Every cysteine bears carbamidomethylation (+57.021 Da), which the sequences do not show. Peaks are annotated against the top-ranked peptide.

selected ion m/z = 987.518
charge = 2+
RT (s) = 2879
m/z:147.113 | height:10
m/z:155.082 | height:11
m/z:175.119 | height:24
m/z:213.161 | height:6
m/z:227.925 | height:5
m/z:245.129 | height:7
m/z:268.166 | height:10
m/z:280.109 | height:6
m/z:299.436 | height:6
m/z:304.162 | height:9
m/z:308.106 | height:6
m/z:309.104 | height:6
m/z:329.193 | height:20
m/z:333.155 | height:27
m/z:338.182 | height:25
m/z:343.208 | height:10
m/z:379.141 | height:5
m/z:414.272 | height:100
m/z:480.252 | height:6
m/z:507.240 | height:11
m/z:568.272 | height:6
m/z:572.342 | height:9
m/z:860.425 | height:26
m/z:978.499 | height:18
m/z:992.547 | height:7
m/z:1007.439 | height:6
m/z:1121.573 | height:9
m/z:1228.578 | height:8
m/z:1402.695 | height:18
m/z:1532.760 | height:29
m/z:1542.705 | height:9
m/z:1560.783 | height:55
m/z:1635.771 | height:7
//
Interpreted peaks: 414.272 [y4], 1560.783 [b16], 860.425 [b8], 329.193 [b3], 1402.695 [b14], 155.082 [b2-H2O], 147.113 [y1], 268.166 [int. PGI], 572.342 [y6]
Match: ATRPYGVDVASGVESAPGIK, high
Modifications: none; Calculated mass: 1973.0218 Da; Bonds covered: 5 of 19; Source protein: N-(5'-phosphoribosyl)anthranilate isomerase (trpF, Q1CZH4); Protein positions: 174-193

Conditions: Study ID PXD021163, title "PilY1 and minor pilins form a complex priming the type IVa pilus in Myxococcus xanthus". Sampled organism(s): Myxococcus xanthus DK 1622. Experimental condition: strain: DK1622 derivative. Digestion enzyme: trypsin. The peptides were measured on Q Exactive.